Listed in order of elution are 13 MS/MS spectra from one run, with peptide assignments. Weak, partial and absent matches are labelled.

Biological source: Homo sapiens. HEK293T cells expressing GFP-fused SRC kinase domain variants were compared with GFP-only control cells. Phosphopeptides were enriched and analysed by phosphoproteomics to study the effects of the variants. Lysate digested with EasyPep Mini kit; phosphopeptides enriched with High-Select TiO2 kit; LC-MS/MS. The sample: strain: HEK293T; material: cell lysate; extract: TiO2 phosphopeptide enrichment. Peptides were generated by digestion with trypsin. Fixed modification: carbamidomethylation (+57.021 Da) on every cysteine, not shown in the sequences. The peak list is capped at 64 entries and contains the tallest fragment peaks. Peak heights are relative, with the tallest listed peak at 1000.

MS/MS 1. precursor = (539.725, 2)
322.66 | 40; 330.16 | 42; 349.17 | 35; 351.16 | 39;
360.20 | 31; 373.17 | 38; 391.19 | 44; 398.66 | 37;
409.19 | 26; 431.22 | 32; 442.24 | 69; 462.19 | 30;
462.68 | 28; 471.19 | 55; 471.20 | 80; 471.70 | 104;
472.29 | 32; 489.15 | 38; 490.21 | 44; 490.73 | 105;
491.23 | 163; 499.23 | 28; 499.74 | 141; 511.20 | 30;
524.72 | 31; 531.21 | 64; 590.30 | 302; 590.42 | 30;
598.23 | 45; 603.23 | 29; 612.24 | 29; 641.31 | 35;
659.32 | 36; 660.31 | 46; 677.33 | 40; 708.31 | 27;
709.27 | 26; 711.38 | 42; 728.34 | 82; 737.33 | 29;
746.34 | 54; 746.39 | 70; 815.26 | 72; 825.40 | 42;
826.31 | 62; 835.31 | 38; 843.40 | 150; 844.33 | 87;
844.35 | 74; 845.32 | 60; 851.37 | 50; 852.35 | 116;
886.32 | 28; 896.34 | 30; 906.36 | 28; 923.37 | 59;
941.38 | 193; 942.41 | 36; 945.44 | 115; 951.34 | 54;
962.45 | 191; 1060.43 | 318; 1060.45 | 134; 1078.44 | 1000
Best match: HPSS(+79.97)PCSVK
Estimated confidence: weak
Could also be: HPS(+79.97)SPCSVK (weak)
Taxon: Homo sapiens
Fragment matches for the first candidate:
- y5, 590.30
- y7, 844.33
- y8, 941.38
- y8++, 471.19
- b4, 489.15
- y6-H3PO4, 659.32
- y6-H3PO4++, 330.16
- y7-H3PO4, 746.34
- y7-H2O, 826.31
- y8-H3PO4, 843.40
- y8-H2O, 923.37
- y8-H2O++, 462.19
- y8-NH3++, 462.68
- b7-H2O, 815.26
- p-H3PO4++, 490.73
- p-NH3++, 531.21
- p, 1078.44

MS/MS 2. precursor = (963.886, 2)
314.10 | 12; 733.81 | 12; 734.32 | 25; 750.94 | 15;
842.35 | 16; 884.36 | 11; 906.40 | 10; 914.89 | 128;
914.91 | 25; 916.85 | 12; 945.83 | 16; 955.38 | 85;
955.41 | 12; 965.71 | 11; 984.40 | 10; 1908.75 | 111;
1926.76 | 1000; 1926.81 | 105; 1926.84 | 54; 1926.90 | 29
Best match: EDTDHEEKAS(+79.97)NEDVTK
Estimated confidence: weak
Could also be: EDTDHEEKASNEDVT(+79.97)K (very weak)
Fragment matches for the first candidate:
- y12++, 733.81
- b8, 984.40
- p-H3PO4++, 914.89
- p-NH3++, 955.38
- p, 1926.76

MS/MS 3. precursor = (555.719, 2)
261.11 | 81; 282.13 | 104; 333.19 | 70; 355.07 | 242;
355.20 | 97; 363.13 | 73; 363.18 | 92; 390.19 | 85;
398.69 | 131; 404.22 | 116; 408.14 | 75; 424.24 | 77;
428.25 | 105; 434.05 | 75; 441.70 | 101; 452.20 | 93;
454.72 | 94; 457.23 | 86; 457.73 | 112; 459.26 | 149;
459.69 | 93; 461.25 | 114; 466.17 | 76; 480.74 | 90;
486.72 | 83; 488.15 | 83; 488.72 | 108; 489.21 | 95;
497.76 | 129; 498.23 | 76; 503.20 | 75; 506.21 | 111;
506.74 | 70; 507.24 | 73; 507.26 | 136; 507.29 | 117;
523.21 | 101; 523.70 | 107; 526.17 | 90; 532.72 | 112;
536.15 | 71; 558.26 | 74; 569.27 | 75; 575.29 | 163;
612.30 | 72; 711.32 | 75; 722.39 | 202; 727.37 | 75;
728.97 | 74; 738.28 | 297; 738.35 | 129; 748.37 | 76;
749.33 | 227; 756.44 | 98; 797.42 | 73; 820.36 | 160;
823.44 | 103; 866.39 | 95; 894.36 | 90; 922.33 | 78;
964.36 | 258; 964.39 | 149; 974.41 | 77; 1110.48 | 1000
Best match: EY(+79.97)YNQTGR
Estimated confidence: very strong
PTMs: phosphorylation on Y2
Chemical formula: C44H64N13O19P
Monoisotopic mass: 1109.4179 Da
Bonds covered: 4 of 7
Taxon: Homo sapiens
Fragment matches:
- y3, 333.19
- y4, 461.25
- y5, 575.29
- y6, 738.35
- b3, 536.15
- y5-NH3, 558.26
- y7-NH3, 964.36
- b2-H2O, 355.07

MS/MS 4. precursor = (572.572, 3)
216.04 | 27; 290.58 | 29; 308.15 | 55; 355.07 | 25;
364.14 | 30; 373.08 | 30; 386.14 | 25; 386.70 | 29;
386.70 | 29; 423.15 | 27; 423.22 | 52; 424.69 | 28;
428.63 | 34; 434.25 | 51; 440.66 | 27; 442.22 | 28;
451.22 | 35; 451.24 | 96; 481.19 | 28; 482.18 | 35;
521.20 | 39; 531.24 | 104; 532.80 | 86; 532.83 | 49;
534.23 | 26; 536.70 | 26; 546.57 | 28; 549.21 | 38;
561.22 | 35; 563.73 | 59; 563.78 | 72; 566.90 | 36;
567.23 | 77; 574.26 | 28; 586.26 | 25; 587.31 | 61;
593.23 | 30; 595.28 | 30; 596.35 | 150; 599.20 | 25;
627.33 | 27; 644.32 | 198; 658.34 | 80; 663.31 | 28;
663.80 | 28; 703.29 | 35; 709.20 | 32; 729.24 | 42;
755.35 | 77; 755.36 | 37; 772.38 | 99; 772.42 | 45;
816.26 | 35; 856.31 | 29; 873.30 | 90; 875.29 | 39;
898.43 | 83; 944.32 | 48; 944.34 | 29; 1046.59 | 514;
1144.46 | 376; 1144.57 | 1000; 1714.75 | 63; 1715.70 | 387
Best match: FY(+79.97)HSNSGAQLSHCK
Estimated confidence: strong
PTMs: phosphorylation on Y2
Chemical formula: C70H103N22O25PS
Monoisotopic mass: 1714.6923 Da
Bonds covered: 7 of 13
Taxon: Homo sapiens
Fragment matches:
- y4, 531.24
- y5, 644.32
- y6, 772.38
- y6++, 386.70
- y12++, 663.31
- b5, 729.24
- b6, 816.26
- b7, 873.30
- b8, 944.32
- b9++, 536.70
- b10++, 593.23
- y6-NH3, 755.35
- y8-NH3++, 442.22
- y11-NH3++, 586.26
- b7-NH3++, 428.63
- p-NH3+++, 566.90
- p, 1715.70
- Imm-Y(ph), 216.04
- y12++ isotope, 663.80

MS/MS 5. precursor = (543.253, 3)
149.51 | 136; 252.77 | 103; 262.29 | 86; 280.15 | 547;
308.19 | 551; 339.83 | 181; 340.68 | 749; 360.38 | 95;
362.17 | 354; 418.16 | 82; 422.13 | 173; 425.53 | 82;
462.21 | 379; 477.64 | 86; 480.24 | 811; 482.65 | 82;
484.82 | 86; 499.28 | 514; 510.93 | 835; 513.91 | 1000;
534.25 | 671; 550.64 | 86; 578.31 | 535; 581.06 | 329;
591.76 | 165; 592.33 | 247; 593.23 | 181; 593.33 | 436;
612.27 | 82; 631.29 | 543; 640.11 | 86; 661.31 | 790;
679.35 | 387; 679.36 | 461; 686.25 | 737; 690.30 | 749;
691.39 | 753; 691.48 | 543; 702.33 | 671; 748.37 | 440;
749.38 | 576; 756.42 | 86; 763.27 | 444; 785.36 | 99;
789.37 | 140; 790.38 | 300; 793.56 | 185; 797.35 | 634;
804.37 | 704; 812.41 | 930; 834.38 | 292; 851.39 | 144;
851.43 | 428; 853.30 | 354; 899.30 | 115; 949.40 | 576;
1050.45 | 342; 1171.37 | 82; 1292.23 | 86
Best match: AHAAQVTCVAAS(+79.97)PHK
Estimated confidence: strong
PTMs: phosphorylation on S12
Chemical formula: C65H107N22O23PS
Monoisotopic mass: 1626.7338 Da
Bonds covered: 5 of 14
Taxon: Homo sapiens
Fragment matches:
- y6, 690.30
- y7, 789.37
- y8, 949.40
- y9, 1050.45
- b3, 280.15
- b6, 578.31
- b7, 679.35
- y6-H3PO4, 592.33
- y7-H3PO4, 691.39
- y8-H3PO4, 851.43
- b5-NH3, 462.21

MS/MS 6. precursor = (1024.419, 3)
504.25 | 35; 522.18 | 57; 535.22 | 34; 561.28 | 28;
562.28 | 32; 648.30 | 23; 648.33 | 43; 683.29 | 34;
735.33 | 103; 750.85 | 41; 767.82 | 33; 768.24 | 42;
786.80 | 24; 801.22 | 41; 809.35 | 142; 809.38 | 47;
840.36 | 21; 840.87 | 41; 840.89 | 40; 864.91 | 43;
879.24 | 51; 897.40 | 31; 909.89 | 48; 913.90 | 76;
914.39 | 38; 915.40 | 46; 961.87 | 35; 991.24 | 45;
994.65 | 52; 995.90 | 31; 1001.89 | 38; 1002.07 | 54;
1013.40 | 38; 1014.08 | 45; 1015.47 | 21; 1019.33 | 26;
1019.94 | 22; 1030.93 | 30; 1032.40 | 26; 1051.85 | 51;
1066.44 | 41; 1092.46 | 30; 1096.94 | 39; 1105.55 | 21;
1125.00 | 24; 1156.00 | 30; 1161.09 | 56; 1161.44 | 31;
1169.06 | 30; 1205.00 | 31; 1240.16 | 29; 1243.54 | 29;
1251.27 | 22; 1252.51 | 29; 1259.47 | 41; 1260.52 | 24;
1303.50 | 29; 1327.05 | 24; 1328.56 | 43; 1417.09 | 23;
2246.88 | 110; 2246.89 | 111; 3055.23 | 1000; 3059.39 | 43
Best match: QSSYSQQPY(+79.97)NNQGQQQNM(+15.99)ESSGSQGGR
Estimated confidence: weak
Fragment matches:
- y5, 504.25
- y6, 561.28
- y7, 648.30
- y8, 735.33
- y23++, 1303.50
- b7, 809.35
- b5-H2O, 535.22

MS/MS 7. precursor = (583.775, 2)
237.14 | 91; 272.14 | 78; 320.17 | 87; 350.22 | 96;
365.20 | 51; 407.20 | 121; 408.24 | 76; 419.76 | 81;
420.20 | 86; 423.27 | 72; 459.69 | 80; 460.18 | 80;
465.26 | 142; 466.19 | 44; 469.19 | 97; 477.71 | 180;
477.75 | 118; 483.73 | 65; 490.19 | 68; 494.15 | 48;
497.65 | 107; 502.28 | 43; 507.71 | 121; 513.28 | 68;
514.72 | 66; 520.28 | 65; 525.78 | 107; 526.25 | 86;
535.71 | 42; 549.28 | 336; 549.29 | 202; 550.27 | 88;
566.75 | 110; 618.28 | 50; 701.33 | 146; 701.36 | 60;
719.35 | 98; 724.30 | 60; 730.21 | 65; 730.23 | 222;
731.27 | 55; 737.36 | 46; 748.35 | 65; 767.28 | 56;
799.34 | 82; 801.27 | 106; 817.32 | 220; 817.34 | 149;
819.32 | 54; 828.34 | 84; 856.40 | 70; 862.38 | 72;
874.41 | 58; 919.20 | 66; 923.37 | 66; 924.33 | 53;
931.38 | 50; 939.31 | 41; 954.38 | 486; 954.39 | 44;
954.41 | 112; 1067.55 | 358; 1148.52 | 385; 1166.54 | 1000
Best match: LVHTS(+79.97)PNYR
Estimated confidence: moderate
Could also be: LVHT(+79.97)SPNYR (very weak)
Taxon: Homo sapiens
Fragment matches for the first candidate:
- y4, 549.28
- y7, 954.38
- b3, 350.22
- y2-H2O, 320.17
- y6-H3PO4, 719.35
- y7-H3PO4, 856.40
- p, 1166.54

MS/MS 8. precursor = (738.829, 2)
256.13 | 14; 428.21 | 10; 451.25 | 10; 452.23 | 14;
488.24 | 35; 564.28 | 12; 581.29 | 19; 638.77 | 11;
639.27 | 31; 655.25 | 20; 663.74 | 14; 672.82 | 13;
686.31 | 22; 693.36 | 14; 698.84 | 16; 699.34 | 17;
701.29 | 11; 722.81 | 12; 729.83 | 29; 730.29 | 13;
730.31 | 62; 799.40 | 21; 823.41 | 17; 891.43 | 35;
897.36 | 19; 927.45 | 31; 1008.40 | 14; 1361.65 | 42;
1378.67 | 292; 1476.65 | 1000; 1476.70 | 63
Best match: SINHQIES(+79.97)PSER
Estimated confidence: very strong
PTMs: phosphorylation on S8
Chemical formula: C57H94N19O25P
Monoisotopic mass: 1475.6406 Da
Bonds covered: 6 of 11
Taxon: Homo sapiens
Fragment matches:
- y4, 488.24
- y5, 655.25
- y7, 897.36
- y10++, 638.77
- b4, 452.23
- b6, 693.36
- y6-H3PO4, 686.31
- y7-H3PO4, 799.40
- y8-H3PO4, 927.45
- y8-NH3, 1008.40
- b8-H3PO4, 891.43
- p-H2O++, 729.83
- p-NH3++, 730.31
- p, 1476.65

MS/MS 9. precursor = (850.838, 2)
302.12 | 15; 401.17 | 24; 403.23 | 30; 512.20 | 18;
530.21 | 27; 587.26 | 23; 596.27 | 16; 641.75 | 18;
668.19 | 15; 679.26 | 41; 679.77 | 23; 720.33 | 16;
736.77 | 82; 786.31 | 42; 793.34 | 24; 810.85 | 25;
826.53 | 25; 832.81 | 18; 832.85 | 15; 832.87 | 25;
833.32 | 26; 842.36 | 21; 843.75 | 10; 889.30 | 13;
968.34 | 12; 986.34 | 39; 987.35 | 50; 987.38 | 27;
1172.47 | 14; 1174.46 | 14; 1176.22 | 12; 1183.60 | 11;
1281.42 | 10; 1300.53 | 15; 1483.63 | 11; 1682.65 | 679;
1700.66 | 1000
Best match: EVDGEGKPY(+79.97)Y(+79.97)EVR
Estimated confidence: strong
PTMs: phosphorylation on Y9 and phosphorylation on Y10
Chemical formula: C68H103N17O30P2
Monoisotopic mass: 1699.6532 Da
Bonds covered: 8 of 12
Taxon: Homo sapiens
Fragment matches:
- y3, 403.23
- y5, 889.30
- y6, 986.34
- y10++, 679.26
- y11++, 736.77
- y12++, 786.31
- b4, 401.17
- b5, 530.21
- y6-H2O, 968.34
- y9-H2O++, 641.75
- b5-H2O, 512.20
- b10-NH3, 1281.42
- p, 1700.66

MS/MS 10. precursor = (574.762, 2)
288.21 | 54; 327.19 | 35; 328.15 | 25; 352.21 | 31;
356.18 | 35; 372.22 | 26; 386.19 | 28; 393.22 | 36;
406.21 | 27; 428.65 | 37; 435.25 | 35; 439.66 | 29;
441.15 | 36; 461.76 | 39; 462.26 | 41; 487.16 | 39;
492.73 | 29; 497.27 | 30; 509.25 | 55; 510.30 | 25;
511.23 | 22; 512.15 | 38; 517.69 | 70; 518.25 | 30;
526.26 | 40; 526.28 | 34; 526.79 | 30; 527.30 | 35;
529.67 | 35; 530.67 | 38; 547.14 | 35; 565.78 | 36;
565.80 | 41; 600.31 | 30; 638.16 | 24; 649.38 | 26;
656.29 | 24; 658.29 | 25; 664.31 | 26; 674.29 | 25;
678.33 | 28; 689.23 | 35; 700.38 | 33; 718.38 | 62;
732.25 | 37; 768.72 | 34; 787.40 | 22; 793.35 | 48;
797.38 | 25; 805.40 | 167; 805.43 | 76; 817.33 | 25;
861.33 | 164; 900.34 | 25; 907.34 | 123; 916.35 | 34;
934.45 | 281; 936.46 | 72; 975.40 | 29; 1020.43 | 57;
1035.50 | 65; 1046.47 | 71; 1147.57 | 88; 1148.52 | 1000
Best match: KIY(+79.97)CTDLR
Estimated confidence: strong
PTMs: phosphorylation on Y3
Chemical formula: C46H78N13O17PS
Monoisotopic mass: 1147.5097 Da
Bonds covered: 4 of 7
Taxon: Homo sapiens
Fragment matches:
- y2, 288.21
- y5, 664.31
- y6, 907.34
- y7, 1020.43
- b6, 861.33
- p, 1148.52

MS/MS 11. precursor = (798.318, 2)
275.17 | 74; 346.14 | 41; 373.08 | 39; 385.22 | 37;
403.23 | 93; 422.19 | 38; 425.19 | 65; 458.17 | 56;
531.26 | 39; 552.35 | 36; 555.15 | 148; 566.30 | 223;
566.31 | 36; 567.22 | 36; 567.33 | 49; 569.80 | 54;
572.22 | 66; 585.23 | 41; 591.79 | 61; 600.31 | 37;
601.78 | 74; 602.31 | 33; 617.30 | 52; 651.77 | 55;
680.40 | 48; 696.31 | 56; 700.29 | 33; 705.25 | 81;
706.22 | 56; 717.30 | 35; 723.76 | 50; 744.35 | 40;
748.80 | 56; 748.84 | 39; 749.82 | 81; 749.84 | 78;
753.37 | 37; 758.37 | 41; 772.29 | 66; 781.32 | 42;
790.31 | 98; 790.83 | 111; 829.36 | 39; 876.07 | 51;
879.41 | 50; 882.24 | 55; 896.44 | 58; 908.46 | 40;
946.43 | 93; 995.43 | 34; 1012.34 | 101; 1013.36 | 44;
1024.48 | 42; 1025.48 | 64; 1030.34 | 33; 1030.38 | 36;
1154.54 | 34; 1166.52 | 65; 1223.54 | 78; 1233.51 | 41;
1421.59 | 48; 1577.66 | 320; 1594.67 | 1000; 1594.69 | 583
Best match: EY(+79.97)AEDDNIYQQK
Estimated confidence: strong
PTMs: phosphorylation on Y2
Chemical formula: C65H95N16O29P
Monoisotopic mass: 1594.6188 Da
Bonds covered: 4 of 11
Taxon: Homo sapiens
Fragment matches:
- y2, 275.17
- y3, 403.23
- y4, 566.30
- y10, 1223.54
- b2, 373.08
- b8, 1030.34
- b4-H2O, 555.15
- b8-H2O, 1012.34

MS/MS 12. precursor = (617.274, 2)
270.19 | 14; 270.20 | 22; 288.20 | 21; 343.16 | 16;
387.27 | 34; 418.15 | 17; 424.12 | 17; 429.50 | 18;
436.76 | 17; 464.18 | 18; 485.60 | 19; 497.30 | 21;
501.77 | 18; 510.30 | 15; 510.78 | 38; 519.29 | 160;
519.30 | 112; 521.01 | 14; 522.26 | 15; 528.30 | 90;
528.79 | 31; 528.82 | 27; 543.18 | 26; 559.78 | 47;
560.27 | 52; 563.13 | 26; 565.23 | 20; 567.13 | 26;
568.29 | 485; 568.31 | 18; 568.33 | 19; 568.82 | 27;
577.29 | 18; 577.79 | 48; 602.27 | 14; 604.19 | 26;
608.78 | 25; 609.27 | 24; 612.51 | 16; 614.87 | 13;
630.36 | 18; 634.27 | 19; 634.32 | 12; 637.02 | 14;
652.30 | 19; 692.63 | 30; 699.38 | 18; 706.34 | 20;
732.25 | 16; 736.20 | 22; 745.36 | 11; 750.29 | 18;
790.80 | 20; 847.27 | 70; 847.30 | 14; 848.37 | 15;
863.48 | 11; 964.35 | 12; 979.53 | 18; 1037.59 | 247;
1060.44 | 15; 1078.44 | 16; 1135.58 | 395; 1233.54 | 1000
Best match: RLS(+79.97)S(+79.97)QDVLR
Estimated confidence: very strong
PTMs: phosphorylation on S3 and phosphorylation on S4
Chemical formula: C44H82N16O21P2
Monoisotopic mass: 1232.5316 Da
Bonds covered: 5 of 8
Taxon: Homo sapiens
Fragment matches:
- y2, 288.20
- y3, 387.27
- y5, 630.36
- y7, 964.35
- b2, 270.19
- b4, 604.19
- b5, 732.25
- b6, 847.27
- y6-H3PO4, 699.38
- b5-H3PO4, 634.27
- b7-H3PO4, 848.37
- p-H3PO4++, 568.29
- p, 1233.54
- int(QDV), 343.16

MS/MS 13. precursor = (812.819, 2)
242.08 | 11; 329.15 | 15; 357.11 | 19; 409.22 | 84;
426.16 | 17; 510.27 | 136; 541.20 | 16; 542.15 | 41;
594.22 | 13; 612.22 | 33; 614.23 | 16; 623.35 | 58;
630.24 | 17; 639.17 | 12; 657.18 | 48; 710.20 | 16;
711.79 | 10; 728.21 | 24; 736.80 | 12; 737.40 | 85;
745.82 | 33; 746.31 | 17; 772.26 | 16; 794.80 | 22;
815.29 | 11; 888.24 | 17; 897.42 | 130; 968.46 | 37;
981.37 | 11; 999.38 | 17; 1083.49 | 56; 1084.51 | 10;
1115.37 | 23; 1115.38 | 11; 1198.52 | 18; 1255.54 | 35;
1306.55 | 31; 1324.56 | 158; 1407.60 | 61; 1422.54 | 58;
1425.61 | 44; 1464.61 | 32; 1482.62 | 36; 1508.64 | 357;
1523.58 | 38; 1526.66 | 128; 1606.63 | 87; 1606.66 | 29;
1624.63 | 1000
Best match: TTS(+79.97)GDDACNLTSFR
Estimated confidence: strong
PTMs: phosphorylation on S3
Chemical formula: C61H98N19O29PS
Monoisotopic mass: 1623.6236 Da
Bonds covered: 11 of 13
Fragment matches:
- y3, 409.22
- y4, 510.27
- y5, 623.35
- y6, 737.40
- y7, 897.42
- y8, 968.46
- y9, 1083.49
- y10, 1198.52
- y11, 1255.54
- y12, 1422.54
- y13, 1523.58
- b5, 542.15
- b6, 657.18
- b7, 728.21
- b8, 888.24
- b10, 1115.37
- y12-H3PO4, 1324.56
- y13-H3PO4, 1425.61
- b4-H3PO4, 329.15
- b6-H2O, 639.17
- b7-H3PO4, 630.24
- b7-H2O, 710.20
- p, 1624.63